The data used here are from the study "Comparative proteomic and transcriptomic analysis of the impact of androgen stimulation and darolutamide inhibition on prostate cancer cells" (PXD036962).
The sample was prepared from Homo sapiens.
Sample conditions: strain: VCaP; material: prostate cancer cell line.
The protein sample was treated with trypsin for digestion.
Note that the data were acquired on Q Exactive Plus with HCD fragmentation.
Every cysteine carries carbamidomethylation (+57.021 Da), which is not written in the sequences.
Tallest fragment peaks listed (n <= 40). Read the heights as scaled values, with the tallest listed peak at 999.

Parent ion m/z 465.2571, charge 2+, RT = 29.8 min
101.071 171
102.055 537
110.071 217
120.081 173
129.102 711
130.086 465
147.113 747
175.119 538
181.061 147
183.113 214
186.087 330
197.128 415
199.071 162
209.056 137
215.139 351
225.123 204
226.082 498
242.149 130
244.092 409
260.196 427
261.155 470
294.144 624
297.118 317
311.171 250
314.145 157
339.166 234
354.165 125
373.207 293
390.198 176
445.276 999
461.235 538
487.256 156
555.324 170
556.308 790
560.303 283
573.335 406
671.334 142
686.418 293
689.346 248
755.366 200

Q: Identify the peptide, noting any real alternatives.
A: ENIQGQLK
Confidence in the match: confident, 99%
Other possibilities: none close

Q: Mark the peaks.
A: 147.113 (y1); 260.196 (y2); 445.276 (y4); 573.335 (y5); 686.418 (y6); 244.092 (b2); 129.102 (y1-H2O); 130.086 (y1-NH3); 556.308 (y5-NH3); 226.082 (b2-H2O); 339.166 (b3-H2O); 102.055 (a1); 186.087 (int(QG)); 242.149 (int(IQ)); 314.145 (int(QGQ)); 101.071 (Imm-Q)

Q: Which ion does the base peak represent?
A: m/z 445.276 is y4: the last 4 residues (GQLK), charge 1+.

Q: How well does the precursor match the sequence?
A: Theoretical m/z 465.2562; mass error +2.0 ppm.

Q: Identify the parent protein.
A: FYVE and coiled-coil domain-containing protein 1 (FYCO1, Q9BQS8), residues 1430 to 1437.